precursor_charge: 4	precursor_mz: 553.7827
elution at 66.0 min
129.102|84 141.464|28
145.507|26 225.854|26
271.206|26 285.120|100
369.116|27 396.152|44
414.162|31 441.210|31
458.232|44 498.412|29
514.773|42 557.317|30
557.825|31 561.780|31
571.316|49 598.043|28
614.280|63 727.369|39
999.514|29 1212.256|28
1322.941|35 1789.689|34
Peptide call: DKQNATKEILQSELTVEHE [90%]
Mods: none
Bond coverage: 7 of 18
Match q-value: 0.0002
Species: Trichoplusia ni
Precursor neutral mass: 2211.102 Da
Fragment assignments: y2 285.120, y5 614.280, b10++ 571.316, y3-H2O 396.152, b8++ 458.232, b9++ 514.773, y6 727.369, y3 414.162

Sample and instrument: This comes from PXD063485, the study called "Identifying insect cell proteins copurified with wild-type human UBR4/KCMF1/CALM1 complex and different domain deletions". The sample derives from Trichoplusia ni. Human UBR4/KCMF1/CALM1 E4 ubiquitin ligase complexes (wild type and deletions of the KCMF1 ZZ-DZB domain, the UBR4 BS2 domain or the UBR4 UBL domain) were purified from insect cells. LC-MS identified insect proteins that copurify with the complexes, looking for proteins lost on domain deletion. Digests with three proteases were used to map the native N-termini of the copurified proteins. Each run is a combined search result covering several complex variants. Sample conditions: strain: High Five cells; material: purified recombinant human UBR4/KCMF1/CALM1 complex with copurified insect proteins; extract: HisTrap affinity and size-exclusion purification. The proteins had been digested by Asp-N. Note that the data were acquired on Orbitrap Exploris 480 with HCD fragmentation.